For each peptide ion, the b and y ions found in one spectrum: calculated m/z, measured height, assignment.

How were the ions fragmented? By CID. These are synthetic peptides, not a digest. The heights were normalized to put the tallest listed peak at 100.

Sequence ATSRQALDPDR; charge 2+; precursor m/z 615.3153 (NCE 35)
175.119 3 y1
290.146 1 y2
308.158 1 y5²⁺
308.164 1 b6²⁺
387.199 73 y3
407.706 1 y7²⁺
416.225 1 b4
422.220 1 b8²⁺
502.226 10 y4
528.259 1 b10²⁺
529.273 1 y9²⁺
544.284 1 b5
579.797 1 y10²⁺
686.347 1 y6
728.405 1 b7
814.405 1 y7
843.432 100 b8
940.485 1 b9
970.506 1 y8
1055.512 7 b10
1057.538 1 y9

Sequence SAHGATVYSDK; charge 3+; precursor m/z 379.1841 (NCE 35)
147.113 4 y1
159.076 2 b2
175.090 3 y3²⁺
256.621 53 y4²⁺
262.140 3 y2
263.124 3 b6²⁺
296.135 1 b3
306.155 10 y5²⁺
312.659 44 b7²⁺
349.172 25 y3
394.190 9 b8²⁺
420.709 1 y8²⁺
424.194 4 b5
489.238 1 y9²⁺
495.220 3 b10²⁺
512.235 100 y4
525.242 14 b6
611.304 11 y5
624.310 21 b7

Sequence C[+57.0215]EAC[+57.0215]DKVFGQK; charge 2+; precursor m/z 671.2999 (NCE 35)
275.171 5 y2
290.081 29 b2
332.193 23 y3
361.118 38 b3
411.229 3 y7²⁺
432.173 4 b7²⁺
479.261 63 y4
491.245 15 y8²⁺
505.707 1 b8²⁺
521.148 11 b4
526.763 87 y9²⁺
534.218 48 b9²⁺
578.330 26 y5
591.285 13 y10²⁺
598.247 12 b10²⁺
636.175 45 b5
706.425 58 y6
764.270 8 b6
821.452 41 y7
863.339 50 b7
981.482 54 y8
1010.407 31 b8
1052.519 100 y9
1067.428 10 b9
1181.562 5 y10
1195.487 24 b10